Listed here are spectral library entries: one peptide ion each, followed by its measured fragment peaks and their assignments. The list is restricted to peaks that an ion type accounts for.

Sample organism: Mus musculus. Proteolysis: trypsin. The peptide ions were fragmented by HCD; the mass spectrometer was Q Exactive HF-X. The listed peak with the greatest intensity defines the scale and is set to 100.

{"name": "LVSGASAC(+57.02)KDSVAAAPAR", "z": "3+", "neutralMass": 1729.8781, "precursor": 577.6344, "ions": [[133.043, 5, "imm. C(cam)"], [159.077, 6, "int(AS)"], [175.119, 20, "y1+"], [185.165, 95, "a2+"], [213.160, 30, "b2+"], [343.209, 15, "y3+"], [414.246, 18, "y4+"], [485.283, 29, "y5+"], [556.321, 39, "y6+"], [652.328, 15, "y13++"], [655.397, 5, "y7+"], [687.849, 5, "y14++"], [716.347, 7, "y15++"], [716.853, 8, "y15++ M+1"], [742.416, 5, "y8+"], [750.867, 8, "y16-H2O++"], [751.372, 8, "y16-H2O++ M+1"], [759.872, 100, "y16++"], [809.401, 11, "y17++"], [857.439, 11, "y9+"], [985.542, 8, "y10+"], [1058.494, 5, "b11-H2O+"], [1145.577, 7, "y11+"]]}
Estimated confidence: confident

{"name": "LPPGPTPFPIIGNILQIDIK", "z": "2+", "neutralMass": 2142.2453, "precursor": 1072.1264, "ions": [[101.072, 3, "imm. Q"], [120.082, 3, "imm. F"], [129.102, 6, "y1-H2O+"], [130.087, 2, "y1-NH3+"], [147.113, 9, "y1+"], [183.150, 42, "a2+"], [211.144, 30, "b2+"], [242.151, 6, "int(LQ)"], [252.135, 4, "int(PPG)"], [260.197, 24, "y2+"], [285.157, 3, "int(IGN)"], [308.199, 3, "b3+"], [353.185, 3, "int(PGPT)"], [357.179, 4, "int(QID)"], [365.219, 6, "b4+"], [375.224, 12, "y3+"], [450.235, 5, "int(PPGPT)"], [488.310, 8, "y4+"], [535.327, 3, "a6+"], [545.313, 5, "b6-H2O+"], [563.319, 9, "b6+"], [599.348, 3, "y5-NH3+"], [616.366, 7, "y5+"], [729.455, 4, "y6+"], [807.440, 10, "b8+"], [890.037, 4, "y16++"], [904.503, 3, "b9+"], [967.064, 25, "y18++"], [1007.088, 4, "y19-NH3++"], [1013.603, 9, "y9+"], [1015.589, 100, "y19++"], [1017.576, 8, "b10+"], [1063.129, 4, "prec-H2O++"], [1126.690, 4, "y10+"], [1130.661, 5, "b11+"], [1301.725, 8, "b13+"], [1336.825, 12, "y12+"], [1414.804, 5, "b14+"], [1527.888, 3, "b15+"], [1580.935, 11, "y14+"], [1655.977, 3, "b16+"]]}
Estimated confidence: confident

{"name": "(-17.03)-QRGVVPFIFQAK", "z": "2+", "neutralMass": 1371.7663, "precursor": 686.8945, "ions": [[101.071, 28, "imm. Q"], [120.081, 100, "imm. F"], [129.102, 81, "y1-H2O+"], [130.087, 24, "y1-NH3+"], [147.113, 49, "y1+"], [200.140, 13, "y2-H2O+"], [201.124, 11, "y2-NH3+"], [218.151, 32, "y2+"], [329.183, 17, "y3-NH3+"], [346.212, 10, "y3+"], [384.215, 7, "b7++"], [407.204, 8, "b4-NH3+"], [440.754, 10, "b8++"], [493.280, 23, "y4+"], [495.304, 8, "a5+"], [523.299, 40, "b5+"], [767.424, 28, "b7+"], [850.488, 22, "y7+"], [852.515, 9, "a8+"], [880.505, 49, "b8+"], [1027.581, 23, "b9+"], [1155.625, 9, "b10+"], [1156.632, 10, "b10+ M+1"], [1226.669, 15, "b11+"]]}
Estimated confidence: confident

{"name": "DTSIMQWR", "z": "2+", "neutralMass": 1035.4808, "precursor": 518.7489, "ions": [[104.053, 9, "imm. M"], [175.119, 28, "y1+"], [189.087, 46, "a2+"], [199.072, 22, "b2-H2O+"], [217.082, 22, "b2+"], [286.104, 39, "b3-H2O+"], [304.116, 7, "b3+"], [344.173, 6, "y2-NH3+"], [361.198, 18, "y2+"], [399.184, 7, "b4-H2O+"], [489.256, 29, "y3+"], [603.270, 7, "y4-NH3+"], [620.298, 100, "y4+"], [733.385, 31, "y5+"], [820.414, 73, "y6+"]]}
Estimated confidence: confident